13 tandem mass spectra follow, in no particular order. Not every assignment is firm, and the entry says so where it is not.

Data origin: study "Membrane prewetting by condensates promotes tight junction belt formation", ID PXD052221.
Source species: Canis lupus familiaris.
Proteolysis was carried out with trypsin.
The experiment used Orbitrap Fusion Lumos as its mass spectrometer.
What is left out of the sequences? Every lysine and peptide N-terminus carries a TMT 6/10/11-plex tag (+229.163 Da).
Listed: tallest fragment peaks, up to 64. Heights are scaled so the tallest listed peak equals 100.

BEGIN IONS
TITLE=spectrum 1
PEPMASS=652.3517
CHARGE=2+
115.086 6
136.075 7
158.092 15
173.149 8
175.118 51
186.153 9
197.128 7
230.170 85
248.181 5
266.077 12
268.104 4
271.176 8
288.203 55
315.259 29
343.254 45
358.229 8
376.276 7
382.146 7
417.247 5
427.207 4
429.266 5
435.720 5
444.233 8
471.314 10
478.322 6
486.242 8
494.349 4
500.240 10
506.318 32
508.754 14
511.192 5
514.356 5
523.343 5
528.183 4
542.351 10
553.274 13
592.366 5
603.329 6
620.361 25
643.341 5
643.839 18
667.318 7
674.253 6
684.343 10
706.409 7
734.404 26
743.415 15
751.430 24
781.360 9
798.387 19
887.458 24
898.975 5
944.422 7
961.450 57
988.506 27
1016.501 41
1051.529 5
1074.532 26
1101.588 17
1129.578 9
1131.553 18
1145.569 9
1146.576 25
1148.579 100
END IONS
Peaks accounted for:
175.118 y1
288.203 y2
417.247 y3
684.343 y5
798.387 y6
961.450 y7
343.254 b1
506.318 b2
620.361 b3
734.404 b4
887.458 b5
444.233 b5++
1016.501 b6
508.754 b6++
1129.578 b7
158.092 y1-NH3
271.176 y2-NH3
553.274 y4-NH3
667.318 y5-NH3
781.360 y6-NH3
944.422 y7-NH3
603.329 b3-NH3
435.720 b5-NH3++
500.240 b6-NH3++
315.259 a1
478.322 a2
592.366 a3
706.409 a4
988.506 a6
1101.588 a7
643.341 prec-H2O++
643.839 prec-NH3++
268.104 int NH(+15.99)
382.146 int NNH(+15.99)
511.192 int NNH(+15.99)E
136.075 Y immonium
230.170 cleaved tag
Peptide: LYNNH(+15.99)EIR, 0.90
Formula: C54[13C]4H91N16[15N]O17
Matched intensity: 67%
Order taken from the database: none

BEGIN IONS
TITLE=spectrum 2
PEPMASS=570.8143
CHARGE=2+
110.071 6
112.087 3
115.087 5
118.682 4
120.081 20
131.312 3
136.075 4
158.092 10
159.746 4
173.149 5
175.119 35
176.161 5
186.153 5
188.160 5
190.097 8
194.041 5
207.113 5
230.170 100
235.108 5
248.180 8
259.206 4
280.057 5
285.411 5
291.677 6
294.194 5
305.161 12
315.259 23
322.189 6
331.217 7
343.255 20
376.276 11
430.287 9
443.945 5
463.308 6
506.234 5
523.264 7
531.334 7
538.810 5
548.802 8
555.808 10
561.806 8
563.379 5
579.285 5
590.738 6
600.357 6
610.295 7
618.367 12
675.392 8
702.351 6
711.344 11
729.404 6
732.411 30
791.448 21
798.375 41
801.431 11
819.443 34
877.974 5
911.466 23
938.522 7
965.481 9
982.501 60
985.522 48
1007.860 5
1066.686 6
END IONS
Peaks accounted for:
175.119 y1
322.189 y2
523.264 y5
610.295 y6
711.344 y7
798.375 y8
343.255 b1
430.287 b2
531.334 b3
618.367 b4
675.392 b5
732.411 b6
819.443 b7
158.092 y1-NH3
305.161 y2-NH3
506.234 y5-NH3
600.357 b4-H2O
801.431 b7-H2O
315.259 a1
791.448 a7
561.806 prec-H2O++
207.113 int SF-CO
235.108 int SF
112.087 R-NH3 immonium
120.081 F immonium
230.170 cleaved tag
Peptide: ISTSGGSFR, 0.99
Formula: C46[13C]4H82N13[15N]O16
Matched intensity: 58%
Species: Homo sapiens
Termini: one end was not made by the enzyme
Order taken from the database: none

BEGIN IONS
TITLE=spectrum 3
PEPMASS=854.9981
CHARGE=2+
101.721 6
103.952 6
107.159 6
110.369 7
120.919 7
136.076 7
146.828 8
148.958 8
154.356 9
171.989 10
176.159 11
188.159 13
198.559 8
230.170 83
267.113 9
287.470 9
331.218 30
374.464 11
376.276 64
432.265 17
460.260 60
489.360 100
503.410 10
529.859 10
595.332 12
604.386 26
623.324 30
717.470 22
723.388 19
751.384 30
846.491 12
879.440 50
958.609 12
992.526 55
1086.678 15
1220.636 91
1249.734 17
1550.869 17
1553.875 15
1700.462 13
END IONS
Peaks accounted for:
376.276 y1
489.360 y2
604.386 y3
717.470 y4
958.609 y6
1086.678 y7
1249.734 y8
331.218 b1
460.260 b2
623.324 b3
751.384 b4
879.440 b5
992.526 b6
1220.636 b8
432.265 a2
595.332 a3
723.388 a4
846.491 prec-NH3++
136.076 Y immonium
230.170 cleaved tag
Peptide: TEYQQLLDIK, 0.99
Formula: C72[13C]8H131N15[15N]2O23
Matched intensity: 79%
Species: Homo sapiens
Termini: one end was not made by the enzyme
Order taken from the database: none

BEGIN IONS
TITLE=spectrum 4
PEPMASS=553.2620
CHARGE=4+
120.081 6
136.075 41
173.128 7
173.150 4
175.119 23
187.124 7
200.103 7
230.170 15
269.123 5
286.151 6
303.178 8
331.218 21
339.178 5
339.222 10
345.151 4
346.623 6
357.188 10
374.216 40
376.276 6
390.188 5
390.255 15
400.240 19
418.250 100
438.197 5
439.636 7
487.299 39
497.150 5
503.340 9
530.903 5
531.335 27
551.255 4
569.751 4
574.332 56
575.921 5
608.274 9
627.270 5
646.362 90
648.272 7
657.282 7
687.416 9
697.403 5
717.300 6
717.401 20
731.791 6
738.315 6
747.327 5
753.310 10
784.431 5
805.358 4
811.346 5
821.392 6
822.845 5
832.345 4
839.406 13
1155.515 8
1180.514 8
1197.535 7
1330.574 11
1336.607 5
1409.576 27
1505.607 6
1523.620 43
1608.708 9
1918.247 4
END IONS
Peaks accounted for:
175.119 y1
303.178 y2
374.216 y3
487.299 y4
574.332 y5
687.416 y6
551.255 y9++
608.274 y10++
1330.574 y11
747.327 y12++
331.218 b1
418.250 b2
531.335 b3
646.362 b4
717.401 b5
1409.576 b10
1523.620 b11
286.151 y2-NH3
357.188 y3-NH3
784.431 y7-NH3
1197.535 y10-H2O
657.282 y11-NH3++
738.315 y12-H2O++
400.240 b2-H2O
1505.607 b11-H2O
390.255 a2
503.340 a3
200.103 int AQ
120.081 F immonium
136.075 Y immonium
230.170 cleaved tag
Peptide: TSIDAYDNFDNISLAQR, carrying a calcium ion in place of two protons (+37.947 Da) at an undetermined site, 0.90
Species: Canis lupus

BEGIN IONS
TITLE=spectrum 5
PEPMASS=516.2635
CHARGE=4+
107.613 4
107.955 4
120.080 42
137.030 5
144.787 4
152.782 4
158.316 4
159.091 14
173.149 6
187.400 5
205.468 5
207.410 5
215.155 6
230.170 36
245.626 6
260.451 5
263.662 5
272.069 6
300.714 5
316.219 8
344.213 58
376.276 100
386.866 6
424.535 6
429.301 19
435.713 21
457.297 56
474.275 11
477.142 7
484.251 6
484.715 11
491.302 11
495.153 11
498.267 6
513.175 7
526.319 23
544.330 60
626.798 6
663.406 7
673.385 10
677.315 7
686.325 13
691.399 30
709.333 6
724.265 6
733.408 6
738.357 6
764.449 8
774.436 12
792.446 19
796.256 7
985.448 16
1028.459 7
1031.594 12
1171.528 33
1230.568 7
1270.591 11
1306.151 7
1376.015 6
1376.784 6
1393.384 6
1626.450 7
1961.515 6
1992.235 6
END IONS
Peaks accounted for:
376.276 y1
491.302 y2
733.408 y5
985.448 y7
1171.528 y8
1270.591 y9
686.325 y10++
344.213 b1
457.297 b2
544.330 b3
691.399 b4
792.446 b5
1230.568 b8
474.275 y2-NH3
484.715 y7-NH3++
626.798 y9-H2O++
677.315 y10-H2O++
526.319 b3-H2O
673.385 b4-H2O
774.436 b5-H2O
316.219 a1
429.301 a2
663.406 a4
764.449 a5
120.080 F immonium
159.091 W immonium
230.170 cleaved tag
Peptide: NISFTVWDVGGQDK plus a calcium ion in place of two protons (+37.947 Da), site not determined, 0.90

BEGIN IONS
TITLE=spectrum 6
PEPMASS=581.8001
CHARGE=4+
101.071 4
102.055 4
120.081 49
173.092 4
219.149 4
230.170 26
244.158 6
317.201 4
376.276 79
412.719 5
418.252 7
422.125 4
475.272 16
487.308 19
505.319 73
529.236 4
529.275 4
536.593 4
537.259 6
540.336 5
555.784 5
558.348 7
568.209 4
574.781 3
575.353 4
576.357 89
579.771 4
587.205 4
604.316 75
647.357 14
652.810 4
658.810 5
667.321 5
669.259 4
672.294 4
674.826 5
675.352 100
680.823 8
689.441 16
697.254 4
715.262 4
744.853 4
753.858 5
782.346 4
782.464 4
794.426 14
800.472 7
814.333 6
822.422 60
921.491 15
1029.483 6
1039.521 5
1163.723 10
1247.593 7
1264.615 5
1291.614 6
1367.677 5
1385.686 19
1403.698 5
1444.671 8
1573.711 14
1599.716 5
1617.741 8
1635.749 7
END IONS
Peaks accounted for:
376.276 y1
505.319 y2
576.357 y3
689.441 y4
529.275 y7++
1403.698 y10
317.201 b1
418.252 b2
475.272 b3
604.316 b4
675.352 b5
822.422 b6
921.491 b7
1635.749 b13
487.308 y2-H2O
244.158 y2-H2O++
558.348 y3-H2O
412.719 y5-H2O++
1039.521 y7-H2O
555.784 y8-H2O++
1385.686 y10-H2O
1617.741 b13-H2O
647.357 a5
794.426 a6
101.071 Q immonium
102.055 E immonium
120.081 F immonium
230.170 cleaved tag
Peptide: STGEAFVQFASQEIAEK and an aluminium ion in place of three protons (+23.958 Da), position not fixed by the fragments, 0.90

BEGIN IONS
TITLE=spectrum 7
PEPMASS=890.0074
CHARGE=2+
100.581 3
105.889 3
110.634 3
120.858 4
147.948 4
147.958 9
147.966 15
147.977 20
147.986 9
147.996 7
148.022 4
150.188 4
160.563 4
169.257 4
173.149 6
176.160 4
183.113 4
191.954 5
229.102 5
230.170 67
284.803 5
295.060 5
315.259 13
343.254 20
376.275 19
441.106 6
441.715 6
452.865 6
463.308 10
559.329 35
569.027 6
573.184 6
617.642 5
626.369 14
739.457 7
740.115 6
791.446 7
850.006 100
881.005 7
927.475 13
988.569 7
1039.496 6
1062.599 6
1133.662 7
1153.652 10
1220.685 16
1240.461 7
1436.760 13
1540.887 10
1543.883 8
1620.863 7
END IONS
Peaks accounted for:
376.275 y1
463.308 y2
626.369 y3
739.457 y4
1133.662 y8
1220.685 y9
1436.760 y11
343.254 b1
559.329 b3
927.475 b7
1153.652 b9
988.569 y6-NH3
315.259 a1
881.005 prec-H2O++
230.170 cleaved tag
Peptide: ITDSAGH(+15.99)ILYSK, 0.75; alternatively other, 0.25

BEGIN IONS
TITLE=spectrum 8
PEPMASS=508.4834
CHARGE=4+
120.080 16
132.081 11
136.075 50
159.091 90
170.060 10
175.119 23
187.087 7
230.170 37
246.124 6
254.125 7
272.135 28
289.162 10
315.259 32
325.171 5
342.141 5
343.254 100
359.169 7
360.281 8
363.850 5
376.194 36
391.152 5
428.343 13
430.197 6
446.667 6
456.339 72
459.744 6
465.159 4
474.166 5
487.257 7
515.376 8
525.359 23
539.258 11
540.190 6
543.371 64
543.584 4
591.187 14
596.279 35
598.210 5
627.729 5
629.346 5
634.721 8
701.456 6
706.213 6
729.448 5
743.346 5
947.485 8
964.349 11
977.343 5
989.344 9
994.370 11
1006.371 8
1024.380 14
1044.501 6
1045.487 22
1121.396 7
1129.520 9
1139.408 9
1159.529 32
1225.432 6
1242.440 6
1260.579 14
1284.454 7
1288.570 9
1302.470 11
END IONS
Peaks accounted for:
175.119 y1
289.162 y2
376.194 y3
539.258 y4
596.279 y5
743.346 y6
1139.408 y9
1302.470 y10
343.254 b1
456.339 b2
543.371 b3
729.448 b4
1045.487 b6
1159.529 b7
1288.570 b8
272.135 y2-NH3
359.169 y3-NH3
1121.396 y9-H2O
1284.454 y10-H2O
525.359 b3-H2O
315.259 a1
428.343 a2
515.376 a3
701.456 a4
1260.579 a8
120.080 F immonium
136.075 Y immonium
159.091 W immonium
230.170 cleaved tag
Peptide: LISWYDNEFGYSNR plus a calcium ion in place of two protons (+37.947 Da), site not determined, 0.45; alternatively IISWYDNEFGYSNR plus a calcium ion in place of two protons (+37.947 Da), site not determined, 0.45
The I/L forms fit the peaks equally well.

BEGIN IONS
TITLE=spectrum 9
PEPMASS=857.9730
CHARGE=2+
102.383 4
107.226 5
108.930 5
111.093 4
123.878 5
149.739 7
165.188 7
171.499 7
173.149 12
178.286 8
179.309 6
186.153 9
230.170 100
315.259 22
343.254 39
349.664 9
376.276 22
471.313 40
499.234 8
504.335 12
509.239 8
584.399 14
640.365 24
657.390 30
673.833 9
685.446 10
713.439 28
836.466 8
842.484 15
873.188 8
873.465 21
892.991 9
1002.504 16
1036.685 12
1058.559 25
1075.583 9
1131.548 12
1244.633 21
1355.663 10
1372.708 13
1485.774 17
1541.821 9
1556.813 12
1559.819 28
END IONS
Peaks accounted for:
376.276 y1
504.335 y2
657.390 y3
873.465 y5
1002.504 y6
1131.548 y7
1244.633 y8
343.254 b1
471.313 b2
584.399 b3
713.439 b4
842.484 b5
1058.559 b7
640.365 y3-NH3
1355.663 y9-NH3
315.259 a1
685.446 a4
230.170 cleaved tag
Peptide: LQLEETDH(+15.99)QK, 0.90
Formula: C68[13C]8H125N17[15N]2O25
Matched intensity: 66%
Species: Canis lupus
Order taken from the database: T6-D7

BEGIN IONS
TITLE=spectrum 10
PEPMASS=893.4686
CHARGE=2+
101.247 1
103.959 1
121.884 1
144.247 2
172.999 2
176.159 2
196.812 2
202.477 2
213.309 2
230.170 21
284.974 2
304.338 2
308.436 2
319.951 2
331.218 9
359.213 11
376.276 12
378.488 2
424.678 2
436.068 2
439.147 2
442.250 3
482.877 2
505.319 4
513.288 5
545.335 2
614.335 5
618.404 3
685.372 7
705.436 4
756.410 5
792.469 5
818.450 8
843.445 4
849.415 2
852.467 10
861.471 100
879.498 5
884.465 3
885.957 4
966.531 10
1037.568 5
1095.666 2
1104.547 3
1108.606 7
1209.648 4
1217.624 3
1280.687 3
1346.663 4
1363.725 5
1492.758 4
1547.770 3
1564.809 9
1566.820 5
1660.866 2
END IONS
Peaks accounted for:
376.276 y1
505.319 y2
618.404 y3
705.436 y4
792.469 y5
879.498 y6
966.531 y7
1037.568 y8
1108.606 y9
1209.648 y10
1280.687 y11
359.213 b1
1363.725 y12-CH4SO
442.250 b2-CH4SO
513.288 b3-CH4SO
614.335 b4-CH4SO
685.372 b5-CH4SO
756.410 b6-CH4SO
843.445 b7-CH4SO
1217.624 b11-CH4SO
1346.663 b12-CH4SO
331.218 a1
861.471 prec-CH4SO++
884.465 prec-H2O++
230.170 cleaved tag
Peptide: EM(+15.99)ATAASSSSLEK, 0.99
Formula: C68[13C]8H130N16[15N]2O28S
Matched intensity: 74%
Termini: one end was not made by the enzyme
Order taken from the database: none

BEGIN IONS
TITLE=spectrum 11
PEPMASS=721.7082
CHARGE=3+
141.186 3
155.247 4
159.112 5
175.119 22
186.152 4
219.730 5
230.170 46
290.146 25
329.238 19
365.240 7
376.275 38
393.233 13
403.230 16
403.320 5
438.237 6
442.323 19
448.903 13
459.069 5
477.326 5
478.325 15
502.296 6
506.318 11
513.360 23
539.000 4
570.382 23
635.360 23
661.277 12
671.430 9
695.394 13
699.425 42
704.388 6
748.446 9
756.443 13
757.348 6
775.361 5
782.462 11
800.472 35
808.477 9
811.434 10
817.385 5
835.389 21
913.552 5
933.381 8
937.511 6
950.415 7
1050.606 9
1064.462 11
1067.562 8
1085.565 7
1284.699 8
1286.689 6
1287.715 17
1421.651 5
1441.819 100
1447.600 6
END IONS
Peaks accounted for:
175.119 y1
290.146 y2
403.230 y3
502.296 y4
835.389 y7
950.415 y8
1064.462 y9
329.238 b1
442.323 b2
513.360 b3
570.382 b4
699.425 b5
800.472 b6
913.552 b7
817.385 y7-H2O
933.381 y8-NH3
782.462 b6-H2O
671.430 a5
661.277 int PPD(+23.96)VLD
230.170 cleaved tag
Peptide: VLAGETLSVNDPPDVLDR plus an aluminium ion in place of three protons (+23.958 Da), site not determined, 0.90
Species: Canis lupus

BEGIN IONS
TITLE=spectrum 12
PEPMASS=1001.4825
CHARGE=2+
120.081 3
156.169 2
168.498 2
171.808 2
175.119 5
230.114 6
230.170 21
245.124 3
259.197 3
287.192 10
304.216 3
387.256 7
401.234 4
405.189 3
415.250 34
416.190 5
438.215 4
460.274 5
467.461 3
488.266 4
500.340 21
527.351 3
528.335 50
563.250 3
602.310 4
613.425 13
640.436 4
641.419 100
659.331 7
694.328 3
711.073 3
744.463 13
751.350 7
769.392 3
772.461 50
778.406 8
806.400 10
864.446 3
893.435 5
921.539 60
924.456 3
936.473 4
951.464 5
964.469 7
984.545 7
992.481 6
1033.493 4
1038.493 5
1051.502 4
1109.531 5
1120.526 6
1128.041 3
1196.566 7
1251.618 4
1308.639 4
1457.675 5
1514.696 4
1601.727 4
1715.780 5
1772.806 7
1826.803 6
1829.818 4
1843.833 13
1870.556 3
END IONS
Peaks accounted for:
175.119 y1
694.328 y8
751.350 y9
951.464 y11
1038.493 y12
1109.531 y13
1196.566 y14
1457.675 y17
1514.696 y18
1601.727 y19
1715.780 y21
287.192 b1
401.234 b3
488.266 b4
602.310 b6
659.331 b7
806.400 b8
893.435 b9
964.469 b10
1051.502 b11
1251.618 b13
1308.639 b14
245.124 y2-NH3
416.190 y5-NH3
1033.493 b11-H2O
1120.526 b12-H2O
259.197 a1
460.274 a4
778.406 a8
936.473 a10
992.481 prec-H2O++
120.081 F immonium
230.170 cleaved tag
Peptide: GGGSGGGFSASSLGGGFGGGSR, 0.99
Formula: C80[13C]4H129N26[15N]O30
Matched intensity: 30%
Species: Homo sapiens
Termini: one end was not made by the enzyme
Order taken from the database: S12-L13, G15-S21

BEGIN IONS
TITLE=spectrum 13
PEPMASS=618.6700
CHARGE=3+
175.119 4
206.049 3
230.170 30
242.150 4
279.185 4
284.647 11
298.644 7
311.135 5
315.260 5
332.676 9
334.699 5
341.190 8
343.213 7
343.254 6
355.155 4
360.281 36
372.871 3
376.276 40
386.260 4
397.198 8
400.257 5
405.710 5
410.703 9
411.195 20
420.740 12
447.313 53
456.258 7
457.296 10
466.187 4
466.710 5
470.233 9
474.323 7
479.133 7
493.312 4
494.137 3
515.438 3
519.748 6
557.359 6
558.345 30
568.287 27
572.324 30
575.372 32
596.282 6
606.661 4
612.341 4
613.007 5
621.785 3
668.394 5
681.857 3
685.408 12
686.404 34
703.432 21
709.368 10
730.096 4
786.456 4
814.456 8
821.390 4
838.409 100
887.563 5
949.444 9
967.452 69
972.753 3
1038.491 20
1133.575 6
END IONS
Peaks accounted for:
376.276 y1
447.313 y2
575.372 y3
703.432 y4
343.254 b1
457.296 b2
572.324 b3
685.408 b4
838.409 b5
967.452 b6
1038.491 b7
557.359 y3-H2O
558.345 y3-NH3
686.404 y4-NH3
821.390 b5-NH3
949.444 b6-H2O
315.260 a1
242.150 int LQ
230.170 cleaved tag
Peptide: LNDLEEALQQAK with an aluminium ion in place of three protons (+23.958 Da); the site is not settled, 0.90
Species: Homo sapiens